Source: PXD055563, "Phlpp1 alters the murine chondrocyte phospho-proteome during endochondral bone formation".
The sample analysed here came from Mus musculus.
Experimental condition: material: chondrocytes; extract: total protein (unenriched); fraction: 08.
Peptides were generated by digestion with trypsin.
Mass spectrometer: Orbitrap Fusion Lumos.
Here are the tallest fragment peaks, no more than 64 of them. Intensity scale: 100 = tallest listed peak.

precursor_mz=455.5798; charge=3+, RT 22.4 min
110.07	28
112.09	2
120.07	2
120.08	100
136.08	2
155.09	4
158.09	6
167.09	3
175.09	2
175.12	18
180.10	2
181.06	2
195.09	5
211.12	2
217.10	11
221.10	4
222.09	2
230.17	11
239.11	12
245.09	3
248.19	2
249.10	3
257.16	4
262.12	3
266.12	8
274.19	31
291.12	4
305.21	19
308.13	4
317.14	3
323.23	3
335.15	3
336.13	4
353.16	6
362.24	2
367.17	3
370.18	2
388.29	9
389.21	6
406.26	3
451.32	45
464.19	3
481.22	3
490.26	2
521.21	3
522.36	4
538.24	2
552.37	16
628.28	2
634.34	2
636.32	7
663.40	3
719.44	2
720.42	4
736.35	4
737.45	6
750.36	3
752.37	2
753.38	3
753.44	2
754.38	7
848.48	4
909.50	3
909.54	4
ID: FNTHQGQTK[+304.2071], probability 98%
Modifications: a TMTpro tag on K9
Calculated monoisotopic mass: 1363.7169 Da
Error: +0.5 ppm
Backbone bonds with an ion: 4 of 8
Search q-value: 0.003
From protein: Diphosphomevalonate decarboxylase (Mvd, Q99JF5)
Organism: Mus musculus
Residues the ladder does not order: F1-N2, T3-Q5, G6-Q7
What each peak is:
110.07	28 <immonium H>
112.09	2 <?>
120.07	2 <?>
120.08	100 <immonium F>
136.08	2 <?>
155.09	4 <?>
158.09	6 <?>
167.09	3 <?>
175.09	2 <?>
175.12	18 <?>
180.10	2 <?>
181.06	2 <?>
195.09	5 <?>
211.12	2 <internal TH-CO>
217.10	11 <?>
221.10	4 <internal TH-H2O>
222.09	2 <?>
230.17	11 <?>
239.11	12 <internal TH>
245.09	3 <b2-NH3>
248.19	2 <?>
249.10	3 <?>
257.16	4 <?>
262.12	3 <b2>
266.12	8 <internal HQ>
274.19	31 <?>
291.12	4 <?>
305.21	19 <intact tag>
308.13	4 <?>
317.14	3 <?>
323.23	3 <?>
335.15	3 <internal NTH-H2O>
336.13	4 <?>
353.16	6 <internal NTH>
362.24	2 <?>
367.17	3 <internal THQ>
370.18	2 <?>
388.29	9 <?>
389.21	6 <?>
406.26	3 <?>
451.32	45 <y1>
464.19	3 <?>
481.22	3 <internal NTHQ>
490.26	2 <?>
521.21	3 <?>
522.36	4 <?>
538.24	2 <?>
552.37	16 <y2>
628.28	2 <b5>
634.34	2 <?>
636.32	7 <?>
663.40	3 <y3-NH3>
719.44	2 <y4-H2O>
720.42	4 <y4-NH3>
736.35	4 <?>
737.45	6 <y4>
750.36	3 <?>
752.37	2 <?>
753.38	3 <?>
753.44	2 <?>
754.38	7 <?>
848.48	4 <y5-NH3>
909.50	3 <?>
909.54	4 <?>